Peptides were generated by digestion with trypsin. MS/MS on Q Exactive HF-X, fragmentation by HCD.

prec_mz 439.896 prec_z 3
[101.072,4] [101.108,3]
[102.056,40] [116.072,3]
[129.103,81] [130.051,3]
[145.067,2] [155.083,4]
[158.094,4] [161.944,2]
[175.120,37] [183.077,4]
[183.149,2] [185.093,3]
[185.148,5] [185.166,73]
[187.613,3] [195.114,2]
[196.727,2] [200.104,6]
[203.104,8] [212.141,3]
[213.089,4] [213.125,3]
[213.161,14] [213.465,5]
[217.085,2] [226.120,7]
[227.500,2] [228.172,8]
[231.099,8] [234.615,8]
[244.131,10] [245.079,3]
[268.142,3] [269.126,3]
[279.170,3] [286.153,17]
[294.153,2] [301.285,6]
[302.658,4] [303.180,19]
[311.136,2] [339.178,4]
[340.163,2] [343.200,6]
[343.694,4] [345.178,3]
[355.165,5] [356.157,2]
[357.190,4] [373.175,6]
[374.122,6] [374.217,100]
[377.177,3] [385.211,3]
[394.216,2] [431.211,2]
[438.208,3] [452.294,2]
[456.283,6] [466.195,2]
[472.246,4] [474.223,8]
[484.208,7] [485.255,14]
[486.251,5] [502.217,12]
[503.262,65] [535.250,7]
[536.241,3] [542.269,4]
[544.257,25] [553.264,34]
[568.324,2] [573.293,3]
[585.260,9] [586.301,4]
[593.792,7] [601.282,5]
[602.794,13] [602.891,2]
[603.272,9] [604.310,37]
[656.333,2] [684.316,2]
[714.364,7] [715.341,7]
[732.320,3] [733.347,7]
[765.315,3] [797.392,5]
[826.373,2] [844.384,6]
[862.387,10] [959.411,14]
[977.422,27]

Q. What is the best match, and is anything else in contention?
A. LVKDEETEAQR
P(correct): 0.99
Alternative assignments: n/a

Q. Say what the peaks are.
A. {"175.12": "y1", "303.18": "y2", "374.22": "y3", "187.61": "y3^2", "503.26": "y4", "604.31": "y5", "302.66": "y5^2", "733.35": "y6", "862.39": "y7", "977.42": "y8", "553.26": "y9^2", "602.79": "y10^2", "213.16": "b2", "456.28": "b4", "714.36": "b6", "158.09": "y1-NH3", "286.15": "y2-NH3", "357.19": "y3-NH3", "485.26": "y4-H2O", "586.30": "y5-H2O", "715.34": "y6-H2O", "844.38": "y7-H2O", "959.41": "y8-H2O", "544.26": "y9-H2O^2", "593.79": "y10-H2O^2", "185.17": "a2", "200.10": "internal-AQ", "203.10": "internal-ET-CO", "213.09": "internal-ET-H2O", "217.09": "internal-DE-CO", "228.17": "internal-VK", "231.10": "internal-ET", "244.13": "internal-KD", "245.08": "internal-DE", "343.20": "internal-VKD", "355.17": "internal-KDE-H2O", "373.18": "internal-KDE", "374.12": "internal-DEE", "472.25": "internal-VKDE", "502.22": "internal-KDEE", "101.07": "immonium Q", "101.11": "immonium K", "102.06": "immonium E", "486.25": "y4-H2O M+1"}

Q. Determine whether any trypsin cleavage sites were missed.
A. 1, namely after K3.

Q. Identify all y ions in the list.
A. y1, y2, y3, y4, y5, y6, y7, y8, y9 and y10.